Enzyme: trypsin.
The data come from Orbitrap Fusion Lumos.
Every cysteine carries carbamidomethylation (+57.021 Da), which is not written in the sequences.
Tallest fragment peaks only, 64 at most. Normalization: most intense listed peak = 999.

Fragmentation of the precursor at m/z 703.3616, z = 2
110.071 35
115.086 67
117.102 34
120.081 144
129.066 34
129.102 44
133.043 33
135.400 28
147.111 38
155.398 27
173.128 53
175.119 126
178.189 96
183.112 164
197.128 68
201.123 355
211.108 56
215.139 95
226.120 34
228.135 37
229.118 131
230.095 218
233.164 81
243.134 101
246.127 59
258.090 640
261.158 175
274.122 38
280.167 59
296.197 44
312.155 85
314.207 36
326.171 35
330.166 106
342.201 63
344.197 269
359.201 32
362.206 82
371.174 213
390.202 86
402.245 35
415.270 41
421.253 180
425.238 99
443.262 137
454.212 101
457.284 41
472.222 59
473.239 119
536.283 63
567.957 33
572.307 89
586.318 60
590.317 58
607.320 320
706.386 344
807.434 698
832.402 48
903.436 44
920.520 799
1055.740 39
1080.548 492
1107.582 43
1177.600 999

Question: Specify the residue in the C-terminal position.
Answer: Arginine (R)

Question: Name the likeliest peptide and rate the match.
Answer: EVPCLTVADFVR [99%]

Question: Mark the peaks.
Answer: immonium F (120.081) | immonium C(cam) (133.043) | y(1) (175.119) | VP internal (197.128) | a(2) (201.123) | b(2)-H2O (211.108) | LT internal (215.139) | b(2) (229.118) | PC-CO internal (230.095) | CL-CO internal (246.127) | PC internal (258.090) | CL internal (274.122) | LTV-H2O internal (296.197) | LTV internal (314.207) | b(3) (326.171) | PCL internal (371.174) | y(3) (421.253) | PCLT internal (472.222) | y(4) (536.283) | y(5) (607.320) | y(6) (706.386) | y(7) (807.434) | y(8) (920.520) | y(9) (1080.548) | y(10) (1177.600)

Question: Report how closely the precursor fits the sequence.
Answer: Referenced to the computed m/z of 703.3608, the error is +1.1 ppm.

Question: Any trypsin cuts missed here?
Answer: No site was missed.

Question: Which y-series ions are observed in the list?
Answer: y1, y3, y4, y5, y6, y7, y8, y9 and y10.

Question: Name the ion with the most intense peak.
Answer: Peak at m/z 1177.600, assigned y(10): the last 10 residues (PCLTVADFVR), charge 1+.